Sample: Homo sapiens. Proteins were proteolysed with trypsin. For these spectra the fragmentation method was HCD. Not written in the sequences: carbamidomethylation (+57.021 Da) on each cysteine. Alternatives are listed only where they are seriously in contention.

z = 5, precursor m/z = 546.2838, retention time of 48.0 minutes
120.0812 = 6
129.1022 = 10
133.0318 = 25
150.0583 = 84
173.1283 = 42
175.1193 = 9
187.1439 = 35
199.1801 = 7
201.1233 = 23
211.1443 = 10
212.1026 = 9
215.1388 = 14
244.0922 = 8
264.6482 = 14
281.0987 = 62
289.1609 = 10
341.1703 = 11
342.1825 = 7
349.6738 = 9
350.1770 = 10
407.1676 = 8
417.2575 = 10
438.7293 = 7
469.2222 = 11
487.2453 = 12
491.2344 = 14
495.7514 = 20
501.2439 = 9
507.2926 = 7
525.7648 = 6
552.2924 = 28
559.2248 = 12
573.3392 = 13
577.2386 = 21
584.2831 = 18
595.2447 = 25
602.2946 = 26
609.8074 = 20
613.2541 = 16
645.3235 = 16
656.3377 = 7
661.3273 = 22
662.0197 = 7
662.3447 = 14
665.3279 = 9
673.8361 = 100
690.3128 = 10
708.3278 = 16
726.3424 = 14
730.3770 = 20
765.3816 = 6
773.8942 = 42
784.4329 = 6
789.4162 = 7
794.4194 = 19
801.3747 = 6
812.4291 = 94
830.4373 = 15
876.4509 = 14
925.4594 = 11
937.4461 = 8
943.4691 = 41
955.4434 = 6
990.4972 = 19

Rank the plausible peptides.
EGHTSTIQTLLSLGADINSKDEKNR
Posterior probability: 99%

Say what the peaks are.
- int LS-CO, 173.13
- y1, 175.12
- int TI-CO, 187.14
- int LS, 201.12
- int TI, 215.14
- int GAD, 244.09
- y4-H2O++, 264.65
- y2, 289.16
- b4-H2O, 407.17
- y3, 417.26
- y7++, 438.73
- b9-H2O++, 469.22
- y8++, 495.75
- b10-H2O++, 525.76
- y9++, 552.29
- b6-H2O, 595.24
- y10++, 609.81
- b6, 613.25
- y11++, 645.32
- y5, 661.33
- y12-NH3++, 665.33
- y12++, 673.84
- b7-H2O, 708.33
- b7, 726.34
- y13++, 730.38
- y14-NH3++, 765.38
- y14++, 773.89
- y6, 789.42
- y15++, 830.44
- y7, 876.45
- b9-H2O, 937.45
- b9, 955.44
- y8, 990.50

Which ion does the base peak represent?
m/z 673.8361, ion y12++, the last 12 residues (GADINSKDEKNR), charge 2+.